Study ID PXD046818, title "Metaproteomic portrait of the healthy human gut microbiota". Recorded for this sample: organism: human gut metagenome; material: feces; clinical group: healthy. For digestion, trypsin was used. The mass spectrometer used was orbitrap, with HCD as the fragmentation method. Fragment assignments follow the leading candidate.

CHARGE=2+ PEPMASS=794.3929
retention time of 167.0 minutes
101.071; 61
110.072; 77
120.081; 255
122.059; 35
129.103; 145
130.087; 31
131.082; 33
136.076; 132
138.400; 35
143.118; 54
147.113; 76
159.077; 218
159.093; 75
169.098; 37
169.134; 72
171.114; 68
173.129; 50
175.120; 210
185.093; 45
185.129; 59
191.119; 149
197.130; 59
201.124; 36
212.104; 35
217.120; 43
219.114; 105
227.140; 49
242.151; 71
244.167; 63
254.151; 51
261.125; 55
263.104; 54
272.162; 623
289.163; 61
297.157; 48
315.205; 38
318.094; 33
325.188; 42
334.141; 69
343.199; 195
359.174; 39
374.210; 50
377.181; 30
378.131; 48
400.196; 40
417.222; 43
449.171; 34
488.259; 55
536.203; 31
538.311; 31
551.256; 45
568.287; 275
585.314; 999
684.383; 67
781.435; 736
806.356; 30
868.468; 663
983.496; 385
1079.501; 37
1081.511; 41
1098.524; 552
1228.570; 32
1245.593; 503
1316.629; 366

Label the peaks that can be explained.
101.071 immonium Q, 120.081 immonium F, 131.082 a2, 143.118 internal GI-CO, 159.077 b2, 169.098 internal PA, 169.134 internal PV-CO, 171.114 internal GI, 175.120 y1, 185.093 internal SP, 185.129 internal IA, 191.119 internal AF-CO, 197.130 internal PV, 219.114 internal AF, 242.151 internal GIA, 244.167 a3, 254.151 b3-H2O, 263.104 internal FD, 272.162 b3, 289.163 y2, 297.157 internal PAQ, 315.205 a4, 318.094 internal DDS, 325.188 b4-H2O, 334.141 internal AFD, 343.199 b4, 378.131 internal FDD, 400.196 y3-NH3, 417.222 y3, 449.171 internal AFDD, 488.259 y4, 568.287 y5-NH3, 585.314 y5, 684.383 y6, 781.435 y7, 868.468 y8, 983.496 y9, 1098.524 y10, 1228.570 y11-NH3, 1245.593 y11, 1316.629 y12

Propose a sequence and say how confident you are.
TGIAFDDSPVPAQNR
Assignment confidence: secure, 99%

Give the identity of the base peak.
mz=585.314; ion=y5; description=the last 5 residues (PAQNR), charge 1+

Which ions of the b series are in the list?
b2, b3 and b4.

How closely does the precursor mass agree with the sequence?
Error in ppm: +1.5 (calculated m/z 794.3917).